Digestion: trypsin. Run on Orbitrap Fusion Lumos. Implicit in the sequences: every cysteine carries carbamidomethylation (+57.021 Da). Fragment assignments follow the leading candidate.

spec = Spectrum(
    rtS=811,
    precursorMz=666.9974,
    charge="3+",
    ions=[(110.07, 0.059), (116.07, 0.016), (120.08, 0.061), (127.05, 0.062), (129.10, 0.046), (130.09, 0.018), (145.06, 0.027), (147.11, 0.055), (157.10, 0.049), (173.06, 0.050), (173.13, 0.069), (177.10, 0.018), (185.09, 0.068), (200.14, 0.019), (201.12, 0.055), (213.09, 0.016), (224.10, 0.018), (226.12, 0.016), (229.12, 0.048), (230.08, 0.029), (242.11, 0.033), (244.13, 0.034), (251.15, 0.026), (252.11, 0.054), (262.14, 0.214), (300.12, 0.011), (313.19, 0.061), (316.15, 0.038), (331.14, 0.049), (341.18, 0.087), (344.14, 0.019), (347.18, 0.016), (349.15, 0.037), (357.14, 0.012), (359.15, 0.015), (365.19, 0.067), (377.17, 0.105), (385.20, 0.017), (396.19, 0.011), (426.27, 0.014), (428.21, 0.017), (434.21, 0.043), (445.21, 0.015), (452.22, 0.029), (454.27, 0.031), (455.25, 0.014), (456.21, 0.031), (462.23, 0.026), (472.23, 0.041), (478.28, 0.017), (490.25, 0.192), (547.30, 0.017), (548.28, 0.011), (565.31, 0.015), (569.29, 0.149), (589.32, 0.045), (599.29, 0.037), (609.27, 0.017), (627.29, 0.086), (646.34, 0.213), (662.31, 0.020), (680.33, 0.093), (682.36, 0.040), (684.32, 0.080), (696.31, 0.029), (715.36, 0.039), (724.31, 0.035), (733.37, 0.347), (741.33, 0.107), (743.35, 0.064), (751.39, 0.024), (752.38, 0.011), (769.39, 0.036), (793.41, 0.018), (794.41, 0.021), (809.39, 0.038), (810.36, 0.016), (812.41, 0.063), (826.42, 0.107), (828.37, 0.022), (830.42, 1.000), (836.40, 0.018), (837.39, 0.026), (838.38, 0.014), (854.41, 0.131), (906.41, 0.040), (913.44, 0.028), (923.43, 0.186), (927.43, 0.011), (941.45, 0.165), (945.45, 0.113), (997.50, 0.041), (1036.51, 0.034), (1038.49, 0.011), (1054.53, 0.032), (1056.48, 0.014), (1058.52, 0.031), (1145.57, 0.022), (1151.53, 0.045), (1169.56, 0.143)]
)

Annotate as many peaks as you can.
y1 +K (147.11), y2 +D (262.14), y3 +D (377.17), y4 +L (490.25), y5 +V (589.32), y6 +G (646.34), y7 +S (733.37), y8 +P (830.42), y9 +D (945.45), y11 +SL (1145.57), b2 +GD (173.06), b3 +G (230.08), b6 +FIH (627.29), b7 +N (741.33), b8 +L (854.41), b9 +S (941.45), b10 +L (1054.53), b11 +D (1169.56), y1-H2O (129.10), y1-NH3 (130.09), y2-H2O (244.13), y3-H2O (359.15), y7-H2O (715.36), y8-H2O (812.41), b6-H2O (609.27), b7-NH3 (724.31), b8-H2O (836.40), b8-NH3 (837.39), b9-H2O (923.43), b10-H2O (1036.51), a2 (145.06), a6 (599.29), a8 (826.42), int GV (157.10), int LS-CO (173.13), int PS (185.09), int LS (201.12), int DP (213.09), int PSG-H2O (224.10), int LD (229.12), int PSG (242.11), int IH (251.15), int HN (252.11), int DPS (300.12), int SLD (316.15), int PSGV (341.18), int LDD (344.14), int DPSG (357.14), int IHN (365.19), int HNLS (452.22), int IHNL (478.28), int PSGVLD (569.29), Imm-H (110.07), Imm-F (120.08)

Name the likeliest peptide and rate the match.
GDGFIHNLSLDPSGVLDDK
Certainty: firm
Other candidates: none